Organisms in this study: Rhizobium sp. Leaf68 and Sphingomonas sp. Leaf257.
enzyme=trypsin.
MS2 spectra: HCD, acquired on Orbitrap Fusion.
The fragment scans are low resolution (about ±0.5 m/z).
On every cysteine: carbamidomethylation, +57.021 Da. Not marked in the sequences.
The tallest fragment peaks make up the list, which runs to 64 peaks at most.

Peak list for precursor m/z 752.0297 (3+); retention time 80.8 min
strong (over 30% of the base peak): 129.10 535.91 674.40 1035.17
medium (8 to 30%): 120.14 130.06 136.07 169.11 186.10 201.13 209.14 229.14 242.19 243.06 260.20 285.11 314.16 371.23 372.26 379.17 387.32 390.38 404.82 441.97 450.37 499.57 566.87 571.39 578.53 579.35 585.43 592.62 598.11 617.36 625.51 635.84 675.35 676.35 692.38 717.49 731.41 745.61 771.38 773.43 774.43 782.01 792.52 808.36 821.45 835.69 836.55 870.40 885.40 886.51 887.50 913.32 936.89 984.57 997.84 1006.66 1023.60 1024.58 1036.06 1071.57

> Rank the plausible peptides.
GKGALEDHFDISYELEATMK [99%]

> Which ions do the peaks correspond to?
120.14 imm(F), 129.10 y1-H2O, 136.07 imm(Y), 169.11 b2-NH3, 186.10 b2, 260.20 y2-H2O, 314.16 b4, 379.17 y3, 404.82 b8 2+, 450.37 y4, 535.91 b10 2+, 592.62 b11 2+ or y10 2+, 635.84 b12 2+, 674.40 y6-H2O, 675.35 y6-H2O isotope, 692.38 y6, 717.49 b13 2+, 782.01 b14 2+, 792.52 y13 2+, 808.36 b8, 821.45 y7, 984.57 y8, 1006.66 y17 2+, 1035.17 y18 2+, 1071.57 y9

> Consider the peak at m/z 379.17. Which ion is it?
At m/z 379.17: y3, corresponding to the last 3 residues (TMK), charge 1+.

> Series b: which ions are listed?
b2, b4, b8, b10, b12, b13 and b14.

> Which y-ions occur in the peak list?
y3, y4, y6, y7, y8, y9, y13, y17 and y18.

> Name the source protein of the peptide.
UTP--glucose-1-phosphate uridylyltransferase (galU, A0A147J8P4, Sphingomonas sanguinis), residues 62 to 81; number of other genes with the same peptide: 1.